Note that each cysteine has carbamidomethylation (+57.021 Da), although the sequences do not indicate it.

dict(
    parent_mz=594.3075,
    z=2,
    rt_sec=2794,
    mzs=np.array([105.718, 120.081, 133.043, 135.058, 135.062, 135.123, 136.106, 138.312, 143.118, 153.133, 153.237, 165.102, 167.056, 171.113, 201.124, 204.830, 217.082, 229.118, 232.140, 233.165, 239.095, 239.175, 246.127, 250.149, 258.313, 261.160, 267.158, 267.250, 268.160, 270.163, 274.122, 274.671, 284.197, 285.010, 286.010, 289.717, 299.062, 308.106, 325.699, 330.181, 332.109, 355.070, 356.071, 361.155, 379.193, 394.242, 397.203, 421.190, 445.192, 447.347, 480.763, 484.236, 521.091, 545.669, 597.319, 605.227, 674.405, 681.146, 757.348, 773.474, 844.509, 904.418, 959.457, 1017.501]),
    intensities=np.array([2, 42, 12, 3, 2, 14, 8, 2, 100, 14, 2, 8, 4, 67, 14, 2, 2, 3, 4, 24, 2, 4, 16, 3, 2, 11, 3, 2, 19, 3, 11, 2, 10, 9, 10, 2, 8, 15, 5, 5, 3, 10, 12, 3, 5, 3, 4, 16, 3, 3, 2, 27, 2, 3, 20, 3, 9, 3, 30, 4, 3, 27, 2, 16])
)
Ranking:
1. AVLFCLSEDK(+6) | confident
Mods: a heavy SILAC label on K10
Theoretical neutral mass: 1186.5999 Da
Mass error: +0.4 ppm
Matched intensity: 78%
Bonds covered: 8 of 9
Protein match: Cofilin-1 (Cfl1, P18760)
Precursor neutral mass: 1186.600 Da
Order not shown by the fragments: A1-V2
Assigned peaks: 120.081 [imm. F]; 133.043 [imm. C(cam)]; 135.123 [y1-H2O]; 136.106 [y1-NH3]; 143.118 [a2]; 153.133 [y1]; 171.113 [b2]; 201.124 [int LS]; 217.082 [int SE]; 233.165 [int LF-CO]; 246.127 [int CL-CO]; 250.149 [y2-H2O]; 261.160 [int LF]; 268.160 [y2]; 274.122 [int CL]; 284.197 [b3]; 308.106 [int FC]; 332.109 [int SED]; 361.155 [int CLS]; 379.193 [y3-H2O]; 397.203 [y3]; 421.190 [int LFC]; 445.192 [int LSED]; 484.236 [y4]; 597.319 [y5]; 757.348 [y6]; 904.418 [y7]; 1017.501 [y8]

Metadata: Species of origin: Mus musculus. Conditions of this sample: treatment: germ-free. The enzyme used for digestion was trypsin. The spectra were recorded with HCD fragmentation.